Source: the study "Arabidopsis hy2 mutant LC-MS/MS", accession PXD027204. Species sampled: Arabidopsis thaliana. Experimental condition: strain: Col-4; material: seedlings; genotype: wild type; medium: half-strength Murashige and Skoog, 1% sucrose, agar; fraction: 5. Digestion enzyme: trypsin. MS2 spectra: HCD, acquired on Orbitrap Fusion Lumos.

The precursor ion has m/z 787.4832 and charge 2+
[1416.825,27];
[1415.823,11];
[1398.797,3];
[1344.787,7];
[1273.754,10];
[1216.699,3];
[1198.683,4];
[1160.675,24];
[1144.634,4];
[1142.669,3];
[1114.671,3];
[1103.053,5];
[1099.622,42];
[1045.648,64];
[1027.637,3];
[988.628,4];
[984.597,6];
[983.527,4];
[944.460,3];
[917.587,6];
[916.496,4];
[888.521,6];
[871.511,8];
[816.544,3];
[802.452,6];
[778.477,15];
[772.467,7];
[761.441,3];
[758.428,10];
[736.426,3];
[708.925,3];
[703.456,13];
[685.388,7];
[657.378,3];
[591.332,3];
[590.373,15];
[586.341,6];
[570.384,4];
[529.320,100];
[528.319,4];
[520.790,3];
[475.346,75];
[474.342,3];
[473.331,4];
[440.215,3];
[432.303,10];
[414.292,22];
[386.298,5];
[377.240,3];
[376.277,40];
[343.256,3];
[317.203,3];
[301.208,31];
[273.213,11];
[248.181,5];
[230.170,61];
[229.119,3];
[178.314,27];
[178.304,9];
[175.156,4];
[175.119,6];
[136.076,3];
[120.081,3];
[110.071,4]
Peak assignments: y1 (376.277), y2 (475.346), y3 (590.373), y4 (703.456), y5 (816.544), y6 (917.587), y7 (988.628), y8 (1045.648), y9 (1160.675), y10 (1273.754), b1 (301.208), b2 (414.292), b3 (529.320), b4 (586.341), b5 (657.378), b6 (758.428), b7 (871.511), b8 (984.597), b9 (1099.622), b10 (1198.683), y8-18 (1027.637), y9-18 (1142.669), a1 (273.213), a2 (386.298), precursor-18^2 (778.477), internal LN(+0.98) (229.119), cleaved tag (230.170)
Suggested sequence: (+229.16)-ALN(+0.98)GATILDVK(+229.16)
ID confidence: almost certain
PTMs: a TMT 6/10/11-plex tag on the N-terminus, deamidation on N3 and a TMT 6/10/11-plex tag on K11
Calculated mass: 1572.9493 Da
Precursor error: +1.6 ppm
Explained intensity: 73%
Measured neutral mass: 1572.952 Da